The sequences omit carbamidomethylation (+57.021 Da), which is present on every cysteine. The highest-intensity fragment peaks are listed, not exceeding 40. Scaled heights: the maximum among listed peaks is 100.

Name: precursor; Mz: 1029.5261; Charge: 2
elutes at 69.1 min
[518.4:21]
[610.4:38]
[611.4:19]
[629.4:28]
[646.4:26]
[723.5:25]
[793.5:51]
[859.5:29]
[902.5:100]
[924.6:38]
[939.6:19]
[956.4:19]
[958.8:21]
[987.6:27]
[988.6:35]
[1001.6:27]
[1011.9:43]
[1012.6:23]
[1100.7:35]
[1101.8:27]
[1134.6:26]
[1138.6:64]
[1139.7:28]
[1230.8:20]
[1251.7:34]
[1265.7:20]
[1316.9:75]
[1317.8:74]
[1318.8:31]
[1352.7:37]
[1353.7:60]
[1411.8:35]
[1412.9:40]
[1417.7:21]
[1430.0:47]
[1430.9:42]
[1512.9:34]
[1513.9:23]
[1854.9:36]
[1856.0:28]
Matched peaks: y5 518.4, y6 646.4, y7 793.5, y8 924.6, y10 1138.6, y11 1251.7, y12 1411.8, y13 1512.9, b10 1134.6, b11 1265.7, b12 1412.9, b16 1854.9, b8-H2O 902.5, b9-H2O 1001.6, b6-H2O or y6-NH3 629.4, y10+i 1139.7, y13+i 1513.9, b16+i 1856.0
Peptide: VSLFVTCLVDMFQTNVGK, high
Elemental formula: C92H148N22O27S2 | Calculated mass: 2057.0326 Da | Share of listed intensity explained: 46% | Cleavages seen: 9 of 17 | Source protein: Lactate utilization protein A (lutA, O07020) | Residues: 3-20 | Measured neutral mass: 2057.038 Da

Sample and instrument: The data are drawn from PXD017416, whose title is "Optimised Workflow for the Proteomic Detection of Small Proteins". The sample under study is from Bacillus subtilis subsp. subtilis str. 168. The sample: strain: 168 trp+; material: cells (intracellular proteins); extract: Lys-C digest; method: LTQ Orbitrap Elite, CID. Peptide fragmentation: CID. MS2 resolution: low (0.5 m/z tolerance).